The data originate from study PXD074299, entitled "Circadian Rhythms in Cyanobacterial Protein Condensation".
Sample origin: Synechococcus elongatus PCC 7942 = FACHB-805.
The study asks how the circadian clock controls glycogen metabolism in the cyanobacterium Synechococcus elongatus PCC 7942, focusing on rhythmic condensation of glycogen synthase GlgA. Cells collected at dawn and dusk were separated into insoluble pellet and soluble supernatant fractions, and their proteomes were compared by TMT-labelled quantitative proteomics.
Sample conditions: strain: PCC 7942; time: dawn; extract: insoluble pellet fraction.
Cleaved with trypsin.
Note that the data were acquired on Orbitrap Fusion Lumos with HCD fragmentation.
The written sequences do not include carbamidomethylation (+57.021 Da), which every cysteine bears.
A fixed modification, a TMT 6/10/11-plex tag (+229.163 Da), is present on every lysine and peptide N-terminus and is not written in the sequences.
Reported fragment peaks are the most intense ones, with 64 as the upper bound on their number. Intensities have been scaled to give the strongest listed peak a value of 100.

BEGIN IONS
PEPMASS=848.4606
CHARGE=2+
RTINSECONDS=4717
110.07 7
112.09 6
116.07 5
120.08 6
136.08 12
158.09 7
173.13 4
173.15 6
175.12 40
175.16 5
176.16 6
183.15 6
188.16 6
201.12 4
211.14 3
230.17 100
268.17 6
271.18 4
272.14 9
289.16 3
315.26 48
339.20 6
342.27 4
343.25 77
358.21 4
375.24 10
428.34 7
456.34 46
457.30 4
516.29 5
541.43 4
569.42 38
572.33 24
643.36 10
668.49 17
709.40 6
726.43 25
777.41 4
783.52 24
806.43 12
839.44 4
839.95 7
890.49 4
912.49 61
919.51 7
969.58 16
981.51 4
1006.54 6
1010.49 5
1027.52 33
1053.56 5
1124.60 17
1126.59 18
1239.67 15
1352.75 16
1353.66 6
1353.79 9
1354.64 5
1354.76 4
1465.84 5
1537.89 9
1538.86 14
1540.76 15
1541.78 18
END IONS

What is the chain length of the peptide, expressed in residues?
13 amino acid residues.

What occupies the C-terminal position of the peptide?
Arginine (R).

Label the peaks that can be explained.
175.12 is y1, 375.24 is y3, 777.41 is y7, 890.49 is y8, 1053.56 is y9, 1124.60 is y10, 1353.66 is y12, 343.25 is b1, 457.30 is b2, 572.33 is b3, 643.36 is b4, 806.43 is b5, 919.51 is b6, 1006.54 is b7, 158.09 is y1-17, 271.18 is y2-17, 358.21 is y3-17, 315.26 is a1, 839.95 is p-17^2, 112.09 is Imm-R-17, 136.08 is Imm-Y, 230.17 is intact tag

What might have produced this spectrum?
LNDAYLSVSESLR
Est. probability: 99%
Alternatives: n/a

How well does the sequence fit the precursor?
The m/z calculates to 848.4594, so the error is +1.4 ppm.

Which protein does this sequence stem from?
CTP synthase (pyrG, Q54775), residues 302 to 314 (not unique: other genes encoding it, 1).